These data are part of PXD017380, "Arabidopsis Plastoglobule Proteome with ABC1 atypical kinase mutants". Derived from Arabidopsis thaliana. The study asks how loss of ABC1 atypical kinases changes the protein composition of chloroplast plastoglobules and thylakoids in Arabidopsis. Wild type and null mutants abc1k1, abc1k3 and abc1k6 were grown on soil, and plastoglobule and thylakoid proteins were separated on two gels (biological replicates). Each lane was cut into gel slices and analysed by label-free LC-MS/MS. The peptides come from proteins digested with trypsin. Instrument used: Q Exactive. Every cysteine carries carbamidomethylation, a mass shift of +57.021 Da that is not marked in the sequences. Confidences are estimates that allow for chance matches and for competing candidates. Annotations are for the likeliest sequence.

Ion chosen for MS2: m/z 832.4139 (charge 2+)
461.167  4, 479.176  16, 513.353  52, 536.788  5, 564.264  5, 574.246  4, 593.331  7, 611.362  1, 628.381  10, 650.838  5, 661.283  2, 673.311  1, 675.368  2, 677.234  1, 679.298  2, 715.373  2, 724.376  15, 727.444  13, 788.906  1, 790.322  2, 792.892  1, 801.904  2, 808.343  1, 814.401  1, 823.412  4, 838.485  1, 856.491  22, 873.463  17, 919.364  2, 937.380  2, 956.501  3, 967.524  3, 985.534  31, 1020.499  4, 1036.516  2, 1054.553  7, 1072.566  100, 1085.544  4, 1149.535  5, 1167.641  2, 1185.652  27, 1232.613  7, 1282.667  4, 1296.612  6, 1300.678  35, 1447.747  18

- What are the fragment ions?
  y4 at 513.353; y5 +D at 628.381; y6 +V at 727.444; y7 +E at 856.491; y8 +E at 985.534; y9 +S at 1072.566; y9++ at 536.788; y10 +L at 1185.652; y10++ at 593.331; y11 +D at 1300.678; y11++ at 650.838; y12 +F at 1447.747; y12++ at 724.376; y13++ +E at 788.906; b4 at 479.176; b6 +LS at 679.298; b7 +E at 808.343; b8 +E at 937.380; y7-H2O at 838.485; y8-H2O at 967.524; y9-H2O at 1054.553; y10-H2O at 1167.641; y11-H2O at 1282.667; y12-H2O++ at 715.373; b4-H2O at 461.167; b5-H2O at 574.246; b6-H2O at 661.283; b7-H2O at 790.322; b8-H2O at 919.364; precursor-H2O++ at 823.412

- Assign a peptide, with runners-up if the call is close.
  SEFDLSEEVDPIKR, confident, 99%

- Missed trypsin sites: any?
  Cleavage did not occur after K13; the total is 1.

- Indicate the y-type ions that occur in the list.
  y4, y5, y6, y7, y8, y9, y10, y11, y12 and y13.

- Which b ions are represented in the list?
  b4, b6, b7 and b8.

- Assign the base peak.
  At m/z 1072.566: y9, corresponding to the last 9 residues (SEEVDPIKR), charge 1+.